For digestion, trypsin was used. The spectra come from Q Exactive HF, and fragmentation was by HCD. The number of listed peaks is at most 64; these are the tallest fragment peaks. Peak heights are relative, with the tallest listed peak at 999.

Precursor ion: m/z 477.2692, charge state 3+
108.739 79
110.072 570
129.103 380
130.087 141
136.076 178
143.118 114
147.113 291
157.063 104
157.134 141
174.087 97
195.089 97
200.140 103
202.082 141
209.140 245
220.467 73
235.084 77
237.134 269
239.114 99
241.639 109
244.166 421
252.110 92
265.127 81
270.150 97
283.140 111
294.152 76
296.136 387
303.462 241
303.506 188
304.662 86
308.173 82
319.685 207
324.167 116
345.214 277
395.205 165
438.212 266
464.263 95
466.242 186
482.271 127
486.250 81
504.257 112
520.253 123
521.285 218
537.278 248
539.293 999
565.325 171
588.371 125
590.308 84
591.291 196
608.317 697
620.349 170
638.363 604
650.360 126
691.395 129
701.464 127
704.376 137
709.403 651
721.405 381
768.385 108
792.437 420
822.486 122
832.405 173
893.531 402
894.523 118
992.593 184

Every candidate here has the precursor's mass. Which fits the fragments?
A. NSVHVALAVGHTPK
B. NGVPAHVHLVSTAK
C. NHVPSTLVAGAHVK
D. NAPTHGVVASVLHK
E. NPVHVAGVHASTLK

A = NSVHVALAVGHTPK.

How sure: confident, 99%
Fragment matches:
| m/z | ion |
|---|---|
| 110.072 | immonium H |
| 129.103 | y_1-H2O |
| 130.087 | y_1-NH3 |
| 147.113 | y_1 |
| 174.087 | a_2 |
| 195.089 | int(GH) |
| 202.082 | b_2 |
| 209.140 | int(VH-CO) |
| 237.134 | int(VH) |
| 239.114 | int(HT) |
| 241.639 | y_4^2 |
| 244.166 | y_2 |
| 270.150 | y_5^2 |
| 283.140 | b_3-H2O |
| 296.136 | int(GHT) |
| 304.662 | b_6^2 |
| 308.173 | int(HVA) |
| 319.685 | y_6^2 |
| 324.167 | int(SVH) |
| 345.214 | y_3 |
| 395.205 | int(VGHT) |
| 438.212 | b_4 |
| 464.263 | y_4-H2O |
| 482.271 | y_4 |
| 520.253 | b_5-NH3 |
| 521.285 | y_5-H2O |
| 537.278 | b_5 |
| 539.293 | y_5 |
| 565.325 | y_11^2 |
| 590.308 | b_6-H2O |
| 591.291 | b_6-NH3 |
| 608.317 | b_6 |
| 620.349 | y_6-H2O |
| 638.363 | y_6 |
| 691.395 | y_7-H2O |
| 704.376 | b_7-NH3 |
| 709.403 | y_7 |
| 721.405 | b_7 |
| 792.437 | b_8 |
| 822.486 | y_8 |
| 893.531 | y_9 |
| 992.593 | y_10 |